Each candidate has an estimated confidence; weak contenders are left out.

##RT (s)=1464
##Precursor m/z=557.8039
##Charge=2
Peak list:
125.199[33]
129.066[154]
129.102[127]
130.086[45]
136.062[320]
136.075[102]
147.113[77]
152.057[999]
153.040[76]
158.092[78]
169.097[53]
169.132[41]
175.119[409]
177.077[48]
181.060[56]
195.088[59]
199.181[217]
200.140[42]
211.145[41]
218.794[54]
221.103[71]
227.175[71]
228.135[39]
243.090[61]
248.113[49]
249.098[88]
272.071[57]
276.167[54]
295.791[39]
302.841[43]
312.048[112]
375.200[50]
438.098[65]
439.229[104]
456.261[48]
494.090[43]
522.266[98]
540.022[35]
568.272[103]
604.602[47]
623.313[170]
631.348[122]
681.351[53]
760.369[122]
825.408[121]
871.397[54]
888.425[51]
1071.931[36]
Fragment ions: 175.119 is y1+ | 375.200 is y3+ | 522.266 is y4+ | 623.313 is y5+ | 760.369 is y6+ | 888.425 is y7+ | 227.175 is b2+ | 158.092 is y1-NH3+ | 871.397 is y7-NH3+ | 199.181 is a2+
Best candidate: LIQHTFAER
Assignment confidence: very high
Lower-ranked matches: none
PTMs: none
Elemental formula: C50H79N15O14
Mass error: +0.1 ppm
Intensity explained: 26%
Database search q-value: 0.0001
From protein: Acetylornithine/succinyldiaminopimelate aminotransferase (argD, B4EZ61)
Location: 91-99
Species: Proteus mirabilis

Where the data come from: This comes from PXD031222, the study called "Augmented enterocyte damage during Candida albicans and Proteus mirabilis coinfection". Species in the dataset: Candida albicans and Proteus mirabilis HI4320. Conditions of this sample: strain: HI4320; medium: KBM cell culture medium; treatment: none (unconditioned medium); time: 5 h. Enzymatic digestion was performed using trypsin. Source instrument: Q Exactive HF.